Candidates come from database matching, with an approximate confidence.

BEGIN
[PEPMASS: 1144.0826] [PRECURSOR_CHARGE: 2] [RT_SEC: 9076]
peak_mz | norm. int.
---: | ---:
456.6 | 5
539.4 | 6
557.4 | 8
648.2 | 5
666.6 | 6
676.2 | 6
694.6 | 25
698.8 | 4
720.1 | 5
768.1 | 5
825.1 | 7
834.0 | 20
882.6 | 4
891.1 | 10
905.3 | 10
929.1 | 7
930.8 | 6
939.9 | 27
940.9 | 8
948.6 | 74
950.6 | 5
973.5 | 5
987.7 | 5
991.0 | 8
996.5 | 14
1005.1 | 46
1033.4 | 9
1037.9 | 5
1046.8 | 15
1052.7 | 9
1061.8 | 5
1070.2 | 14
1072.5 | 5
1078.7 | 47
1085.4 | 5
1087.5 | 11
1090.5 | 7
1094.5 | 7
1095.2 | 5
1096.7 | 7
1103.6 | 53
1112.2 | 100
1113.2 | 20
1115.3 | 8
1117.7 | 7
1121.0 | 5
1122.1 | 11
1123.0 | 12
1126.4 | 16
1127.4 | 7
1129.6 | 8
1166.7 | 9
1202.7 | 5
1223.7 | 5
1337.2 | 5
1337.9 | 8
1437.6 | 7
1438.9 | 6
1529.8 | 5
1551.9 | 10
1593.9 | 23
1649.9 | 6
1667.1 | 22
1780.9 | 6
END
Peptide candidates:
- [TMT6plex]-IITHPNFNGNTLDNDIM[Oxidation]L, probability 99%
Modifications: a TMT 6/10/11-plex tag on the N-terminus and oxidation on M17 | Precursor mass error: -0.5 ppm | Bond coverage: 14 of 17 | Source protein: Trypsin (P00761) | Protein positions: 78-95 | Peptide ends: one end was not made by the enzyme | Stretches of unproven order: I1-I2, P5-F7
Peaks accounted for: b15^2 948.6; y10-H2O 1103.6; b17^2 1078.7; b16^2 1005.1; b4 694.6; y14 1593.9; b13 1667.1; b13^2 834.0; b14^2 891.1; b12 1551.9; b8 1166.7; b7 1052.7; b10 1337.9; b3 557.4; b13-NH3 1649.9; b14 1780.9; a4 666.6; b3-H2O 539.4; b11 1438.9; b9 1223.7; y8 950.6; b2 456.6

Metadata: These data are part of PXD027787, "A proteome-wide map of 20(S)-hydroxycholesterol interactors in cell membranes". Sample species: Mus musculus. The sample: strain: NIH3T3; material: cell lysate; extract: biotinylated 20(S)-hydroxycholesterol probe pulldown; method: TMT10plex labelling, real-time search. Cleaved with trypsin. Spectra were acquired by CID fragmentation. MS2 resolution: low (0.5 m/z tolerance).